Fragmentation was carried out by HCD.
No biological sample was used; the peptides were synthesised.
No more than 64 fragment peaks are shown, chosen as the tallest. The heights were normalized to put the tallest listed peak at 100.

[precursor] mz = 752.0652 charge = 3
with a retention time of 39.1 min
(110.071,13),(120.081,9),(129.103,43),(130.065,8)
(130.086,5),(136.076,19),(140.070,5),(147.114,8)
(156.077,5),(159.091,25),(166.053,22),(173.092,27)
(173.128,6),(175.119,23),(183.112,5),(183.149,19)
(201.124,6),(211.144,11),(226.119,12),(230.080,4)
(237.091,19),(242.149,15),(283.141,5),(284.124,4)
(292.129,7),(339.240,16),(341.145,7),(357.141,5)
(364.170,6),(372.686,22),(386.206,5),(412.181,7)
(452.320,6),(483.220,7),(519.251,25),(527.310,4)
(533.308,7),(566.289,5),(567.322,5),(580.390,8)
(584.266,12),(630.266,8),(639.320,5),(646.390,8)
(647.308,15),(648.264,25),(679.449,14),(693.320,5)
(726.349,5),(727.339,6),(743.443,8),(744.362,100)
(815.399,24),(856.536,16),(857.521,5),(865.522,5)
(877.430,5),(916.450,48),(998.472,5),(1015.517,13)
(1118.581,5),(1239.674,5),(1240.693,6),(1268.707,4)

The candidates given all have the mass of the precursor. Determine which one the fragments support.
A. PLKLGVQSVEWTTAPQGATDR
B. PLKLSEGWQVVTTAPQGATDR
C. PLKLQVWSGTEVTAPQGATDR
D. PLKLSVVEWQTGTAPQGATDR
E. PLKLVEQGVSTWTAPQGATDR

Final answer: C, PLKLQVWSGTEVTAPQGATDR. How many b and y ions match? 10 for A, 10 for B, 15 for C, 10 for D and 11 for E.

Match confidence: 0.99
Fragment ions: 159.091 = Imm-W, 173.092 = int. TA, 173.128 = int. VT-CO, 175.119 = y1, 183.112 = int. VT-H2O, 183.149 = a2, 201.124 = int. VT, 211.144 = b2, 226.119 = int. PQ, 242.149 = int. LQ, 283.141 = int. PQG, 339.240 = b3, 364.170 = y7-NH3^2, 372.686 = y7^2, 452.320 = b4, 519.251 = y5, 580.390 = b5, 639.320 = y18^3, 647.308 = y6, 679.449 = b6, 726.349 = y7-H2O, 727.339 = y7-NH3, 744.362 = y7, 815.399 = y8, 865.522 = b7, 916.450 = y9, 1015.517 = y10, 1239.674 = b11